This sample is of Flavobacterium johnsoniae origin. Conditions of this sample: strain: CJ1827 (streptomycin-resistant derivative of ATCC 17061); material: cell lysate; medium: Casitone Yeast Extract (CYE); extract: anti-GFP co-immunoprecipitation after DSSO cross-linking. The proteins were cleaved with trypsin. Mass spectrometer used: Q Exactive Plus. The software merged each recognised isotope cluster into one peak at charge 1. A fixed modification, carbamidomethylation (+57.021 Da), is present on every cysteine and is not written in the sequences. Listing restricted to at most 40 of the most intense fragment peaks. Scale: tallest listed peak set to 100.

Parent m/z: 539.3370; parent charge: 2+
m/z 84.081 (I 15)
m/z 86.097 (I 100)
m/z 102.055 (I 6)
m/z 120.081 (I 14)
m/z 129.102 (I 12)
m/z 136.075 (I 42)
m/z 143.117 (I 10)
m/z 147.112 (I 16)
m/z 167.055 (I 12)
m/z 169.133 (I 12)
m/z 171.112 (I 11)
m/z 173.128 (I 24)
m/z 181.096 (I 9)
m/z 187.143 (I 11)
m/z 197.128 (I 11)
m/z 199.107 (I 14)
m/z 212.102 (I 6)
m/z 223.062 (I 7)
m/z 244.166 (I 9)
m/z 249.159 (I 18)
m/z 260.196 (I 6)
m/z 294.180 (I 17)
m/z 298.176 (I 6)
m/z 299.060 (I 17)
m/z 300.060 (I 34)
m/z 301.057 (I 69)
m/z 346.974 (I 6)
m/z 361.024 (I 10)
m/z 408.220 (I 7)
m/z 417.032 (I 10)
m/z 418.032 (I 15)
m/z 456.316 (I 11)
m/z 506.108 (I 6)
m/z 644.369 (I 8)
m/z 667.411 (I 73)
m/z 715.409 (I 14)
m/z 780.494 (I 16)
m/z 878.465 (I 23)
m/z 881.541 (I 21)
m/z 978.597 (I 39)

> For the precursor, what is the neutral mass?
1076.659 Da, from (m/z − 1.00728) × 2.

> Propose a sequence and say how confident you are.
VPTIPNPVLK (firm, 99%)

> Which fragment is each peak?
Imm-K-NH3 84.081, Imm-L/I 86.097, y(1)-H2O 129.102, y(1) 147.112, a(2) 169.133, internal-PT-CO 171.112, internal-PT-H2O 181.096, b(2) 197.128, internal-PT 199.107, internal-PN 212.102, y(2) 260.196, b(3) 298.176, internal-PNPV 408.220, y(4) 456.316, y(6) 667.411, y(7) 780.494, y(8) 881.541, y(9) 978.597

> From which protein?
SprB (sprB, A1E5U5), residues 69 to 78.

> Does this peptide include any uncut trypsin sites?
None were missed.